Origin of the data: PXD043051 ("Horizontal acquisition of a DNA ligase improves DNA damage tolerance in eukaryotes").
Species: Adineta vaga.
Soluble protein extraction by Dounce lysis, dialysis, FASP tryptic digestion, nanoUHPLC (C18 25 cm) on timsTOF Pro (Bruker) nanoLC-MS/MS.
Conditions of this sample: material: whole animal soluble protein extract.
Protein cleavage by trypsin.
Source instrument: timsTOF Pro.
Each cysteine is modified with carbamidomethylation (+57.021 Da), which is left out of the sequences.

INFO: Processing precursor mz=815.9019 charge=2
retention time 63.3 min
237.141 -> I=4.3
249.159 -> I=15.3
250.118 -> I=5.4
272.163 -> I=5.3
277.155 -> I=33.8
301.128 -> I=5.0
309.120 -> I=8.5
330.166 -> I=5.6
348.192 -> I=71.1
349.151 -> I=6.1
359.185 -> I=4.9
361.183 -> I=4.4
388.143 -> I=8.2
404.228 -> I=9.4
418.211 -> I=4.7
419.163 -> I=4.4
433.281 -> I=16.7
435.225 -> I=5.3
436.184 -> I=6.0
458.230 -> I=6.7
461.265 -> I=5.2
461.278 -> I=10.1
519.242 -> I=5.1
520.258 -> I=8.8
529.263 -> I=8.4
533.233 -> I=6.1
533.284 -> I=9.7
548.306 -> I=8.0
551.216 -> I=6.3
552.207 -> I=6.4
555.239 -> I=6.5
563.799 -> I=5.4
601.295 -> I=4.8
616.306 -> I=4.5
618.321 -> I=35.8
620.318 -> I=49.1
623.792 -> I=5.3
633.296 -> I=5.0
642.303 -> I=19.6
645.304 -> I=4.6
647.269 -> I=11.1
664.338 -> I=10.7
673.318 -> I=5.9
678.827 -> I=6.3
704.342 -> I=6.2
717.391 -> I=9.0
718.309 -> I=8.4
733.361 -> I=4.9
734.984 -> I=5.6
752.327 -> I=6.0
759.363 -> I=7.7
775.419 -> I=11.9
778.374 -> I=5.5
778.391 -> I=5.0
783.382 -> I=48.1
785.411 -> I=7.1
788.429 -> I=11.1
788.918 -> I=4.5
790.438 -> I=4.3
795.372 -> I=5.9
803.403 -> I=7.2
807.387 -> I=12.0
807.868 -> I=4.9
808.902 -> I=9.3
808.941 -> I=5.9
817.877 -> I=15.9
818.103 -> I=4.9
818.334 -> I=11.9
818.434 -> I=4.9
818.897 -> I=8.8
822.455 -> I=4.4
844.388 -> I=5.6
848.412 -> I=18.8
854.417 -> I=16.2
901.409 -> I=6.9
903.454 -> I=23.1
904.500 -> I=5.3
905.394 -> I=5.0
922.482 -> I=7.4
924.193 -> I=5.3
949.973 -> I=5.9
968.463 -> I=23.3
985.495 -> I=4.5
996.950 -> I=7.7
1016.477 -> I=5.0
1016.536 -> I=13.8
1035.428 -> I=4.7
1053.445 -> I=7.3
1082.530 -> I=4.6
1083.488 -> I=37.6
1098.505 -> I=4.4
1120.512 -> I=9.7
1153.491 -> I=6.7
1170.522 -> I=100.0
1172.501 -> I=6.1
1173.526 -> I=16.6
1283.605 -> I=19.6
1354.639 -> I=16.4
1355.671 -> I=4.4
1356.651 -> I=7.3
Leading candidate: LYAISDNAYSNMLR
How sure: 99%
Molecular formula: C71H111N19O23S
Monoisotopic mass: 1629.7821 Da
Mass error: +4.4 ppm
Cleavages seen: 10 of 13
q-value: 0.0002
Peptide ends: one end was not made by the enzyme
Order not fixed by the main ion series: N11-R14
Marked peaks: {"a2": 249.159, "b2": 277.155, "b3": 348.192, "int(NAY)": 349.151, "int(SDNA)": 388.143, "a4": 433.281, "int(YAIS)": 435.225, "int(NAYS)": 436.184, "b4": 461.278, "y4": 533.284, "b5": 548.306, "y5": 620.318, "y11-H2O++": 633.296, "y11++": 642.303, "y13++": 759.363, "y6": 783.382, "precursor-NH3++": 807.387, "b8": 848.412, "y7": 854.417, "y8": 968.463, "y9": 1083.488, "b10": 1098.505, "y10-NH3": 1153.491, "y10": 1170.522, "y11": 1283.605, "y12": 1354.639}